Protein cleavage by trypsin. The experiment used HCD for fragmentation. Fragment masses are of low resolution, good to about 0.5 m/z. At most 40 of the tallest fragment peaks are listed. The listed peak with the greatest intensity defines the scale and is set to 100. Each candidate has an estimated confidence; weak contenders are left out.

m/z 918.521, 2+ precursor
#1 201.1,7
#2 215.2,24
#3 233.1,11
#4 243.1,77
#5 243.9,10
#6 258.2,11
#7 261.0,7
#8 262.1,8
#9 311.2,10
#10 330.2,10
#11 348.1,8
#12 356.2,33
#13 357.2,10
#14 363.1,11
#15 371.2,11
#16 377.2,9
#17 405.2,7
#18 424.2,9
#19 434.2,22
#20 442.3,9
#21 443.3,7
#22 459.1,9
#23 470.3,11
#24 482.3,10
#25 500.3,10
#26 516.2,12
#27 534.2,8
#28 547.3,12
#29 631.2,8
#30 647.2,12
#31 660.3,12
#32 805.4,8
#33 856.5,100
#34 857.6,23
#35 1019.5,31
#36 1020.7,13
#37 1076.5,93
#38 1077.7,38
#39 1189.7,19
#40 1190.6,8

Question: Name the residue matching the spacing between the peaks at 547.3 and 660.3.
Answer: Measured gap 113.0 versus residue mass 113.1: a match to leucine or isoleucine (L/I).

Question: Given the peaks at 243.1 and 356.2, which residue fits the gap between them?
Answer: With a residue mass of 113.1, leucine or isoleucine (L/I) matches the gap of 113.1.

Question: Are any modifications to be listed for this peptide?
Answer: No, none.

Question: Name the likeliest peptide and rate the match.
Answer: LEIFSGLGYPVLLATSR
Confidence: 0.99
Also possible: none

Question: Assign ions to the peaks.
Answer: 215.2 -> a2; 243.1 -> b2; 262.1 -> y2; 356.2 -> b3; 357.2 -> b3 13C; 363.1 -> y3; 434.2 -> y4; 547.3 -> y5; 647.2 -> b6; 660.3 -> y6; 856.5 -> y8; 857.6 -> y8 13C; 1019.5 -> y9; 1020.7 -> y9 13C; 1076.5 -> y10; 1077.7 -> y10 13C; 1189.7 -> y11; 1190.6 -> y11 13C

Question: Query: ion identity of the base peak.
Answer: What appears at m/z 856.5 is y8, namely the last 8 residues (PVLLATSR), charge 1+.

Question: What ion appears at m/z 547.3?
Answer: m/z 547.3 = y5; the last 5 residues (LATSR), charge 1+.